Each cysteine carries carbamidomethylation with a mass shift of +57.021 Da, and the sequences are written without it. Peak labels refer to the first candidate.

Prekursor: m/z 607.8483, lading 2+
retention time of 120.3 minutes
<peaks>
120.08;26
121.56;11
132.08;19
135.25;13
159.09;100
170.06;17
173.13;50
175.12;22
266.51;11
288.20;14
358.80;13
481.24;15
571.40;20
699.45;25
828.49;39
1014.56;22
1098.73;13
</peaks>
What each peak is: immonium W 159.09 | a2 173.13 | y7 828.49 | y6 699.45 | y1 175.12 | y8 1014.56 | y5 571.40 | y2 288.20
Hits:
1) SLWEQGIILR | firm, 99%
Formula: C56H91N15O15
Monoisotopic mass: 1213.6819 Da
Error: +0.1 ppm
Species: Proteus mirabilis
Precursor neutral mass: 1213.682 Da

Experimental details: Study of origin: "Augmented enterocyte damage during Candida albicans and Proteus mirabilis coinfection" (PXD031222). The study covers Candida albicans and Proteus mirabilis HI4320. The sample: strain: HI4320; medium: KBM cell culture medium; treatment: none (unconditioned medium); time: 5 h. Proteins were proteolysed with trypsin. MS instrument: Q Exactive HF.